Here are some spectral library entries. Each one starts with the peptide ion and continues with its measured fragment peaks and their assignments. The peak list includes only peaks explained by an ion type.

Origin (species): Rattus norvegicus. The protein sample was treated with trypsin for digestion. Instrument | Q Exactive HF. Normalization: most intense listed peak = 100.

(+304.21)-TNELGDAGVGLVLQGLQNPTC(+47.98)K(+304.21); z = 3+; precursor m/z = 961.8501
143.118|3.9 (int LG-CO)
157.097|2.3 (int GV)
171.113|3.8 (int LG)
185.165|2.9 (int LV-CO)
186.087|3.1 (int QG)
213.160|3.3 (int LV)
214.119|2.7 (int GVG)
226.082|2.0 (int NE-H2O)
242.150|7.9 (int LQ)
243.109|3.3 (int QN)
244.093|3.2 (int NE)
270.179|6.8 (int VGL)
286.139|2.8 (int LGD)
299.171|10.7 (int LQG)
301.114|3.2 (int GDAG)
305.214|9.9 (intact tag)
398.239|2.0 (int VLQG)
400.711|2.4 (y4++)
406.262|2.9 (b1)
427.230|2.3 (int QGLQ)
451.320|100.0 (y1)
520.305|4.4 (b2)
584.303|4.2 (y2-H2O)
602.314|37.1 (y2)
649.347|19.2 (b3)
703.362|9.5 (y3)
762.432|31.8 (b4)
782.403|5.7 (y4-H2O)
800.414|78.9 (y4)
819.454|11.2 (b5)
897.429|2.4 (y5-NH3)
914.457|21.3 (y5)
916.467|4.4 (b6-H2O)
934.480|44.3 (b6)
1005.517|47.7 (b7)
1024.501|4.4 (y6-H2O)
1025.492|6.3 (y6-NH3)
1044.526|8.9 (b8-H2O)
1062.538|96.0 (b8)
1133.613|8.5 (a9)
1143.594|8.7 (b9-H2O)
1155.601|2.4 (y7)
1161.606|58.9 (b9)
1200.615|10.7 (b10-H2O)
1212.621|6.7 (y8)
1218.628|92.0 (b10)
1303.720|3.5 (a11)
1313.701|4.2 (b11-H2O)
1331.712|41.3 (b11)
1412.768|5.6 (b12-H2O)
1430.781|24.1 (b12)
1543.865|8.9 (b13)
1671.930|2.0 (b14)
1710.931|2.2 (b15-H2O)
1728.945|22.9 (b15)
Certainty: 90%

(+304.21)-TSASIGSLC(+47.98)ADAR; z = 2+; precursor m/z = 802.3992
112.087|1.5 (immonium R-NH3)
157.108|1.1 (y1-H2O)
158.092|4.5 (y1-NH3)
175.119|47.5 (y1)
187.071|1.1 (int AD)
229.129|3.2 (y2-NH3)
246.156|100.0 (y2)
305.214|3.5 (intact tag)
343.172|5.2 (y3-H2O)
344.156|2.4 (y3-NH3)
361.183|96.1 (y3)
378.267|1.1 (a1)
406.262|11.8 (b1)
414.210|3.1 (y4-H2O)
432.220|49.3 (y4)
475.283|1.7 (b2-H2O)
493.294|8.6 (b2)
536.336|4.1 (a3)
546.321|2.6 (b3-H2O)
564.331|16.5 (b3)
565.203|1.7 (y5-H2O)
583.214|8.5 (y5)
623.368|4.5 (a4)
633.352|6.8 (b4-H2O)
651.363|33.6 (b4)
696.298|1.7 (y6)
736.452|9.3 (a5)
746.436|10.6 (b5-H2O)
764.446|23.5 (b5)
821.468|15.2 (b6)
840.351|2.7 (y8)
880.505|7.0 (a7)
890.489|9.8 (b7-H2O)
908.500|31.5 (b7)
993.589|7.6 (a8)
1003.574|17.7 (b8-H2O)
1021.584|33.3 (b8)
Certainty: 90%